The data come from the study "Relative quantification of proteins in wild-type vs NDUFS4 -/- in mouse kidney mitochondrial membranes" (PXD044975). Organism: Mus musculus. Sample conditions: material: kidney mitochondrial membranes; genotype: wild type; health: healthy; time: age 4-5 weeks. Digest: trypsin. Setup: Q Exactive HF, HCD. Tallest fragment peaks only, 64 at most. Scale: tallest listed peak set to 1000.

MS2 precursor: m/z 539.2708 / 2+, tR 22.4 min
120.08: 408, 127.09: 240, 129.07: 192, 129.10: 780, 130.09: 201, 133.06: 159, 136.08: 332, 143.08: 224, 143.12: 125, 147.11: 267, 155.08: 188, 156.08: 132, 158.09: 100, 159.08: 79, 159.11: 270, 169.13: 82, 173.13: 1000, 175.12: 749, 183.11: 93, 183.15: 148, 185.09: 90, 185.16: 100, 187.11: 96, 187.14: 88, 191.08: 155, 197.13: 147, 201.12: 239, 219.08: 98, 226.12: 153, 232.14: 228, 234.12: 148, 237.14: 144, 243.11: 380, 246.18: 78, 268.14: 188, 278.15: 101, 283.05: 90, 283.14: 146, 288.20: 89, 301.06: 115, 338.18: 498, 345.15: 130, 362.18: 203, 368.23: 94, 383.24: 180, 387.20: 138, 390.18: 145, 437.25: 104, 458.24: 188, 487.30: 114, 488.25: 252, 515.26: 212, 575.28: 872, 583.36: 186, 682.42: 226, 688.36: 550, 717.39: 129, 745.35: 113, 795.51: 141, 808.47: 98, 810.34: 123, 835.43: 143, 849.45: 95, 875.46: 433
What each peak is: 175.12 y1 +R, 488.25 y4 +PSE, 575.28 y5 +S, 688.36 y6 +I, 835.43 y7 +F, 129.07 b2 +AG, 243.11 b3 +N, 390.18 b4 +F, 158.09 y1-NH3, 362.18 a4, 120.08 immonium F
What it could be:
1. AGNFISPSER - 99%
Molecular formula: C46H72N14O16 | Calculated mass: 1076.5251 Da | Precursor error: +1.8 ppm | Cleavages seen: 6 of 9 | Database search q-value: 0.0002 | Neutral mass: 1076.527 Da | Cleavage: one end was not made by the enzyme